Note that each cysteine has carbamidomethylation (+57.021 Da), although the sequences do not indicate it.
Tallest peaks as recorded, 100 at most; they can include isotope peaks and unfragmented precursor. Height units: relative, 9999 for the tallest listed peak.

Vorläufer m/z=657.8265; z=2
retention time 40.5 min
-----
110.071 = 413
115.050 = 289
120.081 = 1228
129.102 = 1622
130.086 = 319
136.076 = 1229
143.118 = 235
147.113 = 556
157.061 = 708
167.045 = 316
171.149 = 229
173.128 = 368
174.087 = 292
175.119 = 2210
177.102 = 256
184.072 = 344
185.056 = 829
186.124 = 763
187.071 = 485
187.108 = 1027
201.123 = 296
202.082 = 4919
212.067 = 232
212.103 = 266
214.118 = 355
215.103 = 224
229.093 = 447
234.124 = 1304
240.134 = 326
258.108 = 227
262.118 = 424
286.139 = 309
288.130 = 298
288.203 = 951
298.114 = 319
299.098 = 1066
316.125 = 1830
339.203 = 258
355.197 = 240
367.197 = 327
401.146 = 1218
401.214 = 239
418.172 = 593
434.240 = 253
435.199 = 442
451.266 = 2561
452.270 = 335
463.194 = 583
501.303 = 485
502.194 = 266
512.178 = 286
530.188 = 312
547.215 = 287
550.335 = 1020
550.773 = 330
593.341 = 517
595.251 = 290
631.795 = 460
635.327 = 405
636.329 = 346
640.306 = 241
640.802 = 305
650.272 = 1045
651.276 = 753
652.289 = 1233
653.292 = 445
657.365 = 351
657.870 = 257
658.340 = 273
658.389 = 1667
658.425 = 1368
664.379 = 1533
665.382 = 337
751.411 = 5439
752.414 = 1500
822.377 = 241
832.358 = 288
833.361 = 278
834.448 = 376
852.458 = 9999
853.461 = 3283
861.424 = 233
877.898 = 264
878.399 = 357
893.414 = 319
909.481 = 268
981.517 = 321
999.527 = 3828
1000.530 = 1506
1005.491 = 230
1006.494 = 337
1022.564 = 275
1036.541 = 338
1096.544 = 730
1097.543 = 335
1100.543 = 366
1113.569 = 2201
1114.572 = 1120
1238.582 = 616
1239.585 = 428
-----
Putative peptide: SNNFTSNVYIR, 99%
Chemical formula: C57H87N17O19
Calculated monoisotopic mass: 1313.6364 Da
Share of listed intensity explained: 67%
Backbone bonds with an ion: 9 of 10
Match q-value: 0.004
From protein: Branched-chain-amino-acid aminotransferase (ilvE, A0AA86DX30)
Position in protein: 87-97
Organism: Sulfurospirillum multivorans
Residues the ladder does not order: S1-N2
Fragment assignments: imm F at 120.081, imm Y at 136.076, a2 at 174.087, y1 at 175.119, b2-H2O at 184.072, b2-NH3 at 185.056, int NV-CO at 186.124, b2 at 202.082, int NV at 214.118, int NN at 229.093, int NF-CO at 234.124, int NF at 262.118, a3 at 288.130, y2 at 288.203, b3-H2O at 298.114, b3-NH3 at 299.098, b3 at 316.125, y3-NH3 at 434.240, a4 at 435.199, y3 at 451.266, y3 isotope at 452.270, b4 at 463.194, b5-NH3 at 547.215, y4 at 550.335, y5 at 664.379, y5 isotope at 665.382, y6 at 751.411, y6 isotope at 752.414, y7-H2O at 834.448, y7 at 852.458, y7 isotope at 853.461, y8-H2O at 981.517, y8 at 999.527, y8 isotope at 1000.530, y9-NH3 at 1096.544, y9-NH3 isotope at 1097.543, y9 at 1113.569, y9 isotope at 1114.572

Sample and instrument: Species in the dataset: Sulfurospirillum multivorans and Sulfurospirillum cavolei NBRC 109482. Sample conditions: material: cells; extract: crude extract, short SDS gel cleanup. Digestion was done with trypsin. Acquisition details: instrument Orbitrap Fusion, fragmentation HCD.